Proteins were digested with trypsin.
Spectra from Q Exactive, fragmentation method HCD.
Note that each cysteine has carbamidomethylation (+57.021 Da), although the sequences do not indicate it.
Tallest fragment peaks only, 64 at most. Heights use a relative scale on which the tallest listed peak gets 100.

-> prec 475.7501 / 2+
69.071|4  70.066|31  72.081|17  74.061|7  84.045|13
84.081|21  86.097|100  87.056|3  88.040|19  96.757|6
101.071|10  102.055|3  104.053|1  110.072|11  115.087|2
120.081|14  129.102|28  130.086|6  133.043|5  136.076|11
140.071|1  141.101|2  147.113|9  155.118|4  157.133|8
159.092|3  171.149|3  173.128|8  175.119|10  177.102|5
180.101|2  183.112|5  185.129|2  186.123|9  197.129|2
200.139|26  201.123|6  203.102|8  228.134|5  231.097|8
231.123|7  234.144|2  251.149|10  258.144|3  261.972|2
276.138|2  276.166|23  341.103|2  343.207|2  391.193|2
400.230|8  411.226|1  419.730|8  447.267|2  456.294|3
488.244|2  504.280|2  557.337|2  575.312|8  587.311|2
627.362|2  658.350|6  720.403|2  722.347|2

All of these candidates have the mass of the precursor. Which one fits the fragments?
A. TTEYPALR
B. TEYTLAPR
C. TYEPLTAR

B; TEYTLAPR.

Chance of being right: 0.98
What each peak is: 70.066 = Imm-P; 74.061 = a1; 84.045 = Imm-E-H2O; 86.097 = Imm-L/I; 102.055 = Imm-E; 136.076 = Imm-Y; 175.119 = y1; 203.102 = a2; 231.097 = b2; 343.207 = y3; 456.294 = y4; 557.337 = y5; 720.403 = y6